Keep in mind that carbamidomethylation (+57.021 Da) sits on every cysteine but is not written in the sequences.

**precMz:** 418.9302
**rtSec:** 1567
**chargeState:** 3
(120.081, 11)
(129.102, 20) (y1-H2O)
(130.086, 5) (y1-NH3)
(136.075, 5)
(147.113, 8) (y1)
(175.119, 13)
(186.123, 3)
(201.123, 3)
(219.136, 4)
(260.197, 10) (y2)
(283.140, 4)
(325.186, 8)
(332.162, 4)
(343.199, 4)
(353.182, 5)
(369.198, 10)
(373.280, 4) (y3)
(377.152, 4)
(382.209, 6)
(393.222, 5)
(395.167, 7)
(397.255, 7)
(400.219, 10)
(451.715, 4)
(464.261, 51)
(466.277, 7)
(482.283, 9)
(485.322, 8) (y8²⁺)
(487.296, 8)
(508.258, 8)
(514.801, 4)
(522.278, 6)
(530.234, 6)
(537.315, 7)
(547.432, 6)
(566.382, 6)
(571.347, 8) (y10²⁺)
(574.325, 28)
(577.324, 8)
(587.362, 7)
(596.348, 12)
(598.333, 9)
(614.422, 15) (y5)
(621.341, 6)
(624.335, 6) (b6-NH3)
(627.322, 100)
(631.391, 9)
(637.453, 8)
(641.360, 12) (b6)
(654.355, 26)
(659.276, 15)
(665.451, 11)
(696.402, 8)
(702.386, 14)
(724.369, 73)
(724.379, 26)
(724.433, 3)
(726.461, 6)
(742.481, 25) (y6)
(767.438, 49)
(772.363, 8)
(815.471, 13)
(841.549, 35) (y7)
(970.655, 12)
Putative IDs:
1. LGDKVQIQIIK (99%)
Calculated mass: 1253.7707 Da
Matched intensity: 19%
Bond coverage: 8 of 10
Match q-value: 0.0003
Observed mass: 1253.769 Da
Order not shown by the fragments: G2-D3, I7-Q8

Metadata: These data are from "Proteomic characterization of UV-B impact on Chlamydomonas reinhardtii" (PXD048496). Organism: Chlamydomonas reinhardtii. Sample details: material: cells, membrane-enriched pellet; treatment: UV-B; time: 16 h; medium: High Salt Medium. Protease for the digest: trypsin. The mass spectrometer used for acquisition was Q Exactive HF.